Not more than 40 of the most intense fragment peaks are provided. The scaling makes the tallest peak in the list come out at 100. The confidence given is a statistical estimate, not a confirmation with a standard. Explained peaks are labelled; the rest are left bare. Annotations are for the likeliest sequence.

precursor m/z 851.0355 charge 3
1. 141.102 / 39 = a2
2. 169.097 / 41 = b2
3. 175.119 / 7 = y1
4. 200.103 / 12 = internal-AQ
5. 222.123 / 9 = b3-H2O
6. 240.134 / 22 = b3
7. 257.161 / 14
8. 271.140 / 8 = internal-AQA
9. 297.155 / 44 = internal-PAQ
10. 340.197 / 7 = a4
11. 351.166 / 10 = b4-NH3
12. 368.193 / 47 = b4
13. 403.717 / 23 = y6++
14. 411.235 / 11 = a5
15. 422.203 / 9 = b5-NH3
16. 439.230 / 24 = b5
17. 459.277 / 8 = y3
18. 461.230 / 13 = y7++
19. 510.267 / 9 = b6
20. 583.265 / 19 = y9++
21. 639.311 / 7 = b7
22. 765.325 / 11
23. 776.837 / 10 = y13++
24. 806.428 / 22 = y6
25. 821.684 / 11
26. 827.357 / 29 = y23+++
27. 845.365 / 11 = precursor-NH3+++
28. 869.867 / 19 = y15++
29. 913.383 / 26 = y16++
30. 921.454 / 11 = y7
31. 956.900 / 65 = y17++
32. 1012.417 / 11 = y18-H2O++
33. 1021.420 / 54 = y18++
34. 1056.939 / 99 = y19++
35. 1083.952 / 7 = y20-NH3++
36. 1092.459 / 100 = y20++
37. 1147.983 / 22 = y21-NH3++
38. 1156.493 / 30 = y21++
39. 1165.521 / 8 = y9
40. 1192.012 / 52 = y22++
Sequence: APAQAAESSGEQSGDEDDAFEQRR - secure
Chemical formula: C101H155N33O45; Share of listed intensity explained: 96%; Measured neutral mass: 2550.085 Da; Stretches of unproven order: G10-E11, Q12-D15, E16-D17, A19-E21, Q22-R23

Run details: Sample details: run type: standard. Fragmentation: HCD. Sample: chemically synthesised peptides.